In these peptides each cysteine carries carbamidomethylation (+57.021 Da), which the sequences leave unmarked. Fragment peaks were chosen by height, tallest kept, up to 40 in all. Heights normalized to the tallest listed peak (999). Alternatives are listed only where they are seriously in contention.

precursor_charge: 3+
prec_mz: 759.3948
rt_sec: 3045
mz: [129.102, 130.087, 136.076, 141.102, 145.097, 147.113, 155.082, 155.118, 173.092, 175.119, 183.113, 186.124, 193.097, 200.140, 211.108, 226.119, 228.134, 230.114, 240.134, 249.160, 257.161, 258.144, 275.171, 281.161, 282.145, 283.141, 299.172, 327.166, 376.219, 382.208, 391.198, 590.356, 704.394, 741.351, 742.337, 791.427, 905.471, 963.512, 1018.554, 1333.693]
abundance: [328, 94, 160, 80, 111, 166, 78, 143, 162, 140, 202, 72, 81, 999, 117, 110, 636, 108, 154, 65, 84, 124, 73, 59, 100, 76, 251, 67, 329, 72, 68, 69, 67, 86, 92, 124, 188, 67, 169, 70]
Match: NLATATADGKDTVLNSNTITQK 0.99
PTMs: none
Precursor error: -1.3 ppm
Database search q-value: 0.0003
Species: Treponema denticola
Neutral mass: 2275.163 Da
Order taken from the database: N1-L2, T4-K10, D11-V13, T18-I19
Identified fragments: y1-18 129.102 | y1-17 130.087 | internal-AT-28 145.097 | y1 147.113 | internal-AT-18 155.082 | internal-AT 173.092 | internal-GK 186.124 | a2 200.140 | b2-17 211.108 | b2 228.134 | internal-TQ 230.114 | y2-18 257.161 | y2-17 258.144 | y2 275.171 | b3-18 281.161 | b3-17 282.145 | b3 299.172 | y3 376.219 | b4-18 382.208 | y5 590.356 | y6 704.394 | y7 791.427 | y8 905.471 | y9 1018.554 | y12 1333.693

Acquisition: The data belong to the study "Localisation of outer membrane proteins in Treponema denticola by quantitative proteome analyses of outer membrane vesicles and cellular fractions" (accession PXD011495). The biological material was derived from Treponema denticola ATCC 35405. Sample conditions: strain: ATCC 35405. Protein digestion was performed with trypsin. Mass spectrometer: Q Exactive. Fragmentation method: HCD.